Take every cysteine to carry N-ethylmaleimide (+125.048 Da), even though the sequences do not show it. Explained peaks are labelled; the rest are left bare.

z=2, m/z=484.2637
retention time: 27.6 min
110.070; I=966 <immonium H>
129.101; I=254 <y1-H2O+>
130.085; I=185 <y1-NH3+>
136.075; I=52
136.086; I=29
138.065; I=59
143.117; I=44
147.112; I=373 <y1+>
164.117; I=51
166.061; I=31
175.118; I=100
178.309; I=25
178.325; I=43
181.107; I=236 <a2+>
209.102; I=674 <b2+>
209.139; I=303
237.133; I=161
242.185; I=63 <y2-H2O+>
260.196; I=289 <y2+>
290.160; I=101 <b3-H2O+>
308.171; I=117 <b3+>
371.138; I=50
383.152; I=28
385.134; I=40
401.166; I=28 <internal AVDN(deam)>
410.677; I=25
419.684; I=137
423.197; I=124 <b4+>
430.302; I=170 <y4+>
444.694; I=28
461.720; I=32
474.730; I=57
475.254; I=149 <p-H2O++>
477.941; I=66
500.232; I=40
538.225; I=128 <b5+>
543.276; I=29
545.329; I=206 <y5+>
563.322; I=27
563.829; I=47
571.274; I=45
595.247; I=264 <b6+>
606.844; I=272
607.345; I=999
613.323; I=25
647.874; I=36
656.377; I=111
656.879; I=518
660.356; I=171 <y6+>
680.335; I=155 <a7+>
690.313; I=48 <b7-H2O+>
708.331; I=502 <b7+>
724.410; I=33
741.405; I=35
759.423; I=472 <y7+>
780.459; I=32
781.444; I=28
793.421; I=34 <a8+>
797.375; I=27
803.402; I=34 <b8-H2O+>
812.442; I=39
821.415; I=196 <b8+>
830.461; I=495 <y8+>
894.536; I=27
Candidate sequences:
- HAVDN(deam)GILK 99%
Theoretical neutral mass: 966.5134 Da; Precursor mass error: -0.6 ppm; Explained intensity: 63%; Backbone bonds with an ion: 8 of 8; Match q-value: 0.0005; Precursor neutral mass: 966.513 Da; Order taken from the database: none

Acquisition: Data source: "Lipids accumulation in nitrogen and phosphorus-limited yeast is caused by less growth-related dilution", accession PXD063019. The study's record names Yarrowia lipolytica and Rhodotorula toruloides. Digestion of the proteins employed trypsin. Fragmentation used: HCD.